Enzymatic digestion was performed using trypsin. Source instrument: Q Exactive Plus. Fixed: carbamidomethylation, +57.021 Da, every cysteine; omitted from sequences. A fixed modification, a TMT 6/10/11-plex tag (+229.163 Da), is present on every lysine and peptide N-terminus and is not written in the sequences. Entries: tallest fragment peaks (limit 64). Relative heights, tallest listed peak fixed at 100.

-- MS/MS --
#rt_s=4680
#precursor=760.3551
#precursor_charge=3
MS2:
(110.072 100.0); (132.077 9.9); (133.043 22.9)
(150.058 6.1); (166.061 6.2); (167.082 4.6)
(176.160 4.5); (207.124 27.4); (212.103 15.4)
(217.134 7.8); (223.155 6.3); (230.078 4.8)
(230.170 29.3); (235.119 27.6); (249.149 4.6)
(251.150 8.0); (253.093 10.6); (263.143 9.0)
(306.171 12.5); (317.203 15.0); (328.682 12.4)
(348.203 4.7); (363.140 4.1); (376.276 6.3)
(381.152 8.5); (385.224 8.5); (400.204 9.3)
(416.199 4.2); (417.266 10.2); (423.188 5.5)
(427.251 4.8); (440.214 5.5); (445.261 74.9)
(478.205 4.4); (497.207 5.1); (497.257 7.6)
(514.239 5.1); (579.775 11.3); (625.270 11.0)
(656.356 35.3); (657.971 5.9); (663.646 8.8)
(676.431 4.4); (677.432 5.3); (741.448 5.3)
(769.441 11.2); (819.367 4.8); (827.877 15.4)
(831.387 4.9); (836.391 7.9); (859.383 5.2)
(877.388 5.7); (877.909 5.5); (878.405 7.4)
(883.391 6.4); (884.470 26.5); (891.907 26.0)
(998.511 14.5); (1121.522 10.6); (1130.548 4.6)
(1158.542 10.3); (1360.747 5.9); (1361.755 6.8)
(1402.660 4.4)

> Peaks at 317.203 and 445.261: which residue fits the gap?
The observed gap, 128.058, agrees with the residue mass of glutamine (Q), 128.059.

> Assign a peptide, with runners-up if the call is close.
SQPNLDNCPFHDQPHLM (secure)

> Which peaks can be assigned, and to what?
{"immonium H": 110.072, "b(2)": 445.261, "b(4)": 656.356, "cleaved tag": 230.170, "internal-PH": 235.119, "internal-PH-28": 207.124, "b(6)": 884.470, "b(13)(2+)": 891.907, "immonium C(cam)": 133.043, "b(12)(2+)": 827.877, "internal-PN": 212.103, "b(1)": 317.203, "b(7)": 998.511, "b(5)": 769.441, "internal-PFHDQ": 625.270, "internal-HD": 253.093, "y(9)": 1121.522, "b(8)": 1158.542, "a(2)": 417.266, "y(3)": 400.204, "y(2)": 263.143, "internal-HDQ": 381.152, "internal-HL": 251.150, "y(4)": 497.257, "b(13)-17(2+)": 883.391, "internal-HL-28": 223.155, "y(1)": 150.058, "internal-PNLD": 440.214, "a(5)": 741.448, "y(7)-18": 859.383, "b(12)-17(2+)": 819.367, "b(2)-18": 427.251, "internal-DN": 230.078, "internal-PHL": 348.203, "a(8)": 1130.548, "b(10)": 1402.660, "internal-HDQP": 478.205}